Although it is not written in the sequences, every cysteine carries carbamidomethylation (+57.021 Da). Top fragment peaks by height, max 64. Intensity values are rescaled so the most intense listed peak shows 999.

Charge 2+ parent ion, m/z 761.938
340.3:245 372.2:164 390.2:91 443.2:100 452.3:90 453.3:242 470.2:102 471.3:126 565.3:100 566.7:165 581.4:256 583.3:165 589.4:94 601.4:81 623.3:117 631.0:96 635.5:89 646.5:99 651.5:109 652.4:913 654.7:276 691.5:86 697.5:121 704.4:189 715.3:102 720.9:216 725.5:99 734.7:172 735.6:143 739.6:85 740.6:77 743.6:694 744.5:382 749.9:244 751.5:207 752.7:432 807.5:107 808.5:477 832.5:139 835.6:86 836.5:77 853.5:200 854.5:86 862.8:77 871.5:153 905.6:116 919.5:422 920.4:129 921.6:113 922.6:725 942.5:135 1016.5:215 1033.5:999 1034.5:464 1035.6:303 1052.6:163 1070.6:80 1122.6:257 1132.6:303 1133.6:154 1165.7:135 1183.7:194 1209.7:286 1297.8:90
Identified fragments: 652.4 y6+; 922.6 y9+; 808.5 y8+; 752.7 prec-H2O++; 1035.6 y10+; 1209.7 y12+; 1122.6 y11+; 581.4 y5+; 340.3 y3+; 453.3 y4+; 751.5 y7+; 853.5 b9-H2O+; 1183.7 b12+; 583.3 b6-H2O+; 1052.6 b11-H2O+; 871.5 b9+; 942.5 b10+; 1165.7 b12-H2O+; 697.5 b7-H2O+; 470.2 b5-H2O+; 715.3 b7+; 1297.8 b13+; 601.4 b6+; 1070.6 b11+
Possible sequences:
* LTVSSLNGVAQINAK[Label:13C(6)15N(2)]: 99%
Mods: a heavy SILAC label on K15
Theoretical neutral mass: 1521.8606 Da
Explained intensity: 44%
Backbone bonds with an ion: 11 of 14
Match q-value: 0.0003
Precursor neutral mass: 1521.861 Da
Order not fixed by the main ion series: L1-V3, A14-K15

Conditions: organism=Staphylococcus aureus subsp. aureus str. Newman. Proteins were proteolysed with trypsin. Fragmentation was carried out by CID. Low-resolution MS/MS; allow 0.5 m/z on fragment masses.